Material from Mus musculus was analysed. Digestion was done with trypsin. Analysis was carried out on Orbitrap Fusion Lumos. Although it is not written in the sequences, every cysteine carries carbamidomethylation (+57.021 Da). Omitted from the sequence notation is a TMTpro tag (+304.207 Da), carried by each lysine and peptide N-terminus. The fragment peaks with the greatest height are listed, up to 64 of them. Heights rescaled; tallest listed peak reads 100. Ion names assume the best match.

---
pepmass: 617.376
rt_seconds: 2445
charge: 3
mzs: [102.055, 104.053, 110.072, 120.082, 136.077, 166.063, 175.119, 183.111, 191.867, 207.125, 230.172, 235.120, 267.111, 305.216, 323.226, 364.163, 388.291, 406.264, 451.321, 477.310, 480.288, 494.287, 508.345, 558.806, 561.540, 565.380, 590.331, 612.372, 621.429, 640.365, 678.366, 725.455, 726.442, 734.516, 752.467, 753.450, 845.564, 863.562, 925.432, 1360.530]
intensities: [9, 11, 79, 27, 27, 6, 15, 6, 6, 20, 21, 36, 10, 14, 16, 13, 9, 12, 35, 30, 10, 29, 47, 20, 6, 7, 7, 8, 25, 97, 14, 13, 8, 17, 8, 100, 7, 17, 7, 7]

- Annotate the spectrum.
  451.32 is y(1) +K, 508.35 is y(2) +G, 621.43 is y(3) +L, 734.52 is y(4) +L, 863.56 is y(5) +E, 406.26 is b(1) +T, 640.37 is b(3) +AY, 753.45 is b(4) +L, 494.29 is b(6)^2 +PH, 558.81 is b(7)^2 +E, 612.37 is a(3), 725.46 is a(4), 207.13 is PH-CO internal, 235.12 is PH internal, 267.11 is HE internal, 364.16 is PHE internal, 590.33 is PHELL internal, 102.06 is Imm-E, 110.07 is Imm-H, 136.08 is Imm-Y, 305.22 is tag ion

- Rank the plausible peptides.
  #1 TAYLPHELLGK [firm]

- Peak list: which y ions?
  y1, y2, y3, y4 and y5.

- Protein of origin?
  Small ribosomal subunit protein mS29 (Dap3, Q9ER88), residues 314 to 324.